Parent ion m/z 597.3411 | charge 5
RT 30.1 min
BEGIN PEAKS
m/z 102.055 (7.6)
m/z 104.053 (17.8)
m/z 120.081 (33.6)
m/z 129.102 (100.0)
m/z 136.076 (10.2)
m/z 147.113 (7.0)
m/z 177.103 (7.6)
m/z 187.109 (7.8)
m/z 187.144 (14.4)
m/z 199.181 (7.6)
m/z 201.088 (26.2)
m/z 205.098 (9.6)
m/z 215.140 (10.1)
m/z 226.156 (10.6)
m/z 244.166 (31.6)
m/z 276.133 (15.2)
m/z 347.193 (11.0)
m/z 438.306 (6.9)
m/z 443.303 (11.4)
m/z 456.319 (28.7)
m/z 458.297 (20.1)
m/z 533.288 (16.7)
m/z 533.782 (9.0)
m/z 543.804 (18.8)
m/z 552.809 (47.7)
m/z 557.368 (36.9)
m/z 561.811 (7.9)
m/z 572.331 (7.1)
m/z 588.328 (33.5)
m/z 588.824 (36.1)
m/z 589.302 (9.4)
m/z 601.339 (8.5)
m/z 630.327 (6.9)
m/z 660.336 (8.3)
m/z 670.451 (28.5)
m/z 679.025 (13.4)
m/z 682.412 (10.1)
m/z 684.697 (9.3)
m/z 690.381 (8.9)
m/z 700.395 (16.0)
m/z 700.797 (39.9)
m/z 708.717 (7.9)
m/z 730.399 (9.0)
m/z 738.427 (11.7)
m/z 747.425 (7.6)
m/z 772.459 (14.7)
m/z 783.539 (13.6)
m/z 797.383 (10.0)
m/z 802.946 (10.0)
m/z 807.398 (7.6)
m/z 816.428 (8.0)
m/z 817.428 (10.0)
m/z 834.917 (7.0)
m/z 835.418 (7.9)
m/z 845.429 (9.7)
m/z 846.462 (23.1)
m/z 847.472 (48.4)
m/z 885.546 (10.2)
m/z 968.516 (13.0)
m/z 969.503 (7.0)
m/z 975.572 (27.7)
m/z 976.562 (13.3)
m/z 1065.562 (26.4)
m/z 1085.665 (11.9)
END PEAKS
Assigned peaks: 147.11: y1 +K | 244.17: y2 +P | 458.30: y4 +TL | 557.37: y5 +V | 670.45: y6 +I | 783.54: y7 +L | 679.03: y19^3+ | 215.14: b2 +TI | 456.32: b4 +KL | 747.43: b15^2+ | 690.38: b20^3+ | 129.10: y1-H2O | 226.16: y2-H2O | 438.31: b4-H2O | 187.14: a2 | 102.06: immonium E | 104.05: immonium M | 120.08: immonium F
Suggested sequence: TIKLPAPVKEGNSSAKFENGMLIVTLPK
Match confidence: fairly high, 90%
PTMs: none
Elemental formula: C135H228N34O39S
Error: +2.3 ppm
Matched intensity: 37%
Cleavages seen: 11 of 27
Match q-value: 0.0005
Source protein: Heat shock protein Hsp20 (hsp20, Q6LZE5)
Residues: 115-142
Protein's organism: Methanococcus maripaludis
Order taken from the database: T1-I2, K3-L4, P5-K9, E10-A15, K16-G20, T25-L26
Apparently also in the isolation window: KYAETGFFDGTIFHR (3+), giving 572.33: y4 | 730.40: y6 | 797.38: b7 | 845.43: y7

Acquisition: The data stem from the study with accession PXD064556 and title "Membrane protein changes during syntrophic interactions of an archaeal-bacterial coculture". Species in the dataset: Nitratidesulfovibrio vulgaris str. Hildenborough and Methanococcus maripaludis S2. Sample details: treatment: monoculture; material: whole cells; medium: CCMA medium, anaerobic, 37 °C; time: stationary phase. The digestion used trypsin. Instrument: Orbitrap Exploris 480; fragmentation: HCD.